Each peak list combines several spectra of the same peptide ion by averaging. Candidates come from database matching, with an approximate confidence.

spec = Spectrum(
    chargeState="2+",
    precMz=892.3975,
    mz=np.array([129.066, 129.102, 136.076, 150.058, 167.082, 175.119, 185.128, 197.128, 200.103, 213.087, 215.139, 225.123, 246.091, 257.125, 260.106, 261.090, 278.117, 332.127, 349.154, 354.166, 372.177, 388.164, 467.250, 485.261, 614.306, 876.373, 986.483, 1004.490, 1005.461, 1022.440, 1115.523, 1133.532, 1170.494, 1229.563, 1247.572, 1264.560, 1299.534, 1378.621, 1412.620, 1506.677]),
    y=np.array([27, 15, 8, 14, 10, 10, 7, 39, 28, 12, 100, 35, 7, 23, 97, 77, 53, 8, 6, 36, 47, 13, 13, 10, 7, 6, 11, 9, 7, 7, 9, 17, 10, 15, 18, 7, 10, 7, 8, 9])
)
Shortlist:
  EIELEDKFENMGAQM (prob. 99%)
Mods: none | Elemental formula: C75H118N18O28S2 | Share of listed intensity explained: 85% | Protein: Chaperonin GroEL (groEL, P0A6F5) | Protein positions: 59-73 | Taxon: Escherichia coli
Interpreted peaks:
150.06: y1
278.12: y2
349.15: y3
1170.49: y10
1299.53: y11
1412.62: y12
372.18: b3
485.26: b4
614.31: b5
1004.49: b8
1133.53: b9
1247.57: b10
1378.62: b11
1506.68: b13
260.11: y2-H2O
261.09: y2-NH3
332.13: y3-NH3
388.16: y4-H2O
225.12: b2-H2O
354.17: b3-H2O
467.25: b4-H2O
986.48: b8-H2O
1115.52: b9-H2O
1229.56: b10-H2O
215.14: a2
129.07: internal GA
200.10: internal AQ
246.09: internal NM
257.13: internal GAQ

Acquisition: Sampled organism(s): Escherichia coli. Fragmentation mode: HCD.